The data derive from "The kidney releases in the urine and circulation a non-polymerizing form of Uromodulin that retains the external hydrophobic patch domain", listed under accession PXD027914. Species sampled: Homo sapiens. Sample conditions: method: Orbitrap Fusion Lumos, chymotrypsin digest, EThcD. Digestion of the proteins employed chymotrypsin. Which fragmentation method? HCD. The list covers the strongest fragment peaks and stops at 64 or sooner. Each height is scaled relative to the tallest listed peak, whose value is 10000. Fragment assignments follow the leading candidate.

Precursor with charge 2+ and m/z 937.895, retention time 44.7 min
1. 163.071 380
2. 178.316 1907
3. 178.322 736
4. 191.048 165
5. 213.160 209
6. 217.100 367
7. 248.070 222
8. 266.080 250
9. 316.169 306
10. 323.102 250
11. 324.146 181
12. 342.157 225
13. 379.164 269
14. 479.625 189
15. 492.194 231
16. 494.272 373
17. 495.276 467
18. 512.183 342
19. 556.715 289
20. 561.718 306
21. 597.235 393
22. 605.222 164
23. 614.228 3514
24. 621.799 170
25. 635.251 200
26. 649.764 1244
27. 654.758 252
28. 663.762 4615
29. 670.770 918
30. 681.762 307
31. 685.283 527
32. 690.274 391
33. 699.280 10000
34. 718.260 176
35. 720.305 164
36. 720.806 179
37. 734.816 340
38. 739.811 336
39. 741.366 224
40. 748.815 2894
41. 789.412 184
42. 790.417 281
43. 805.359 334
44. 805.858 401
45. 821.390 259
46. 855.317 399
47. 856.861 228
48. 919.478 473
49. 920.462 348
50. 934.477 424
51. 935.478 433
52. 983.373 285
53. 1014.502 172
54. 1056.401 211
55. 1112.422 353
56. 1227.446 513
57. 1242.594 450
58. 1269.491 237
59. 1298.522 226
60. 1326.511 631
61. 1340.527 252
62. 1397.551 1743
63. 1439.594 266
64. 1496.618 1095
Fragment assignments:
y2+ 266.08
y3+ 379.16
b3+ 342.16
b6+ 718.26
b7+ 855.32
b8+ 983.37
b8++ 492.19
b9+ 1112.42
b9++ 556.72
b10+ 1227.45
b10++ 614.23
b11+ 1326.51
b11++ 663.76
b12+ 1397.55
b12++ 699.28
b13+ 1496.62
b13++ 748.82
b14++ 805.36
y2-H2O+ 248.07
b3-H2O+ 324.15
b10-H2O++ 605.22
b11-H2O++ 654.76
b12-H2O++ 690.27
b13-H2O++ 739.81
a11+ 1298.52
int. VI 213.16
b14++ 13C 805.86
Match: GFHDC(cam)THQEDVAVIC(cam)S (confident, 99%)
Chemical formula: C77H115N23O28S2
Theoretical neutral mass: 1873.7723 Da
Explained intensity: 67%
Organism: Homo sapiens
Measured neutral mass: 1873.775 Da
Termini: one end was not made by the enzyme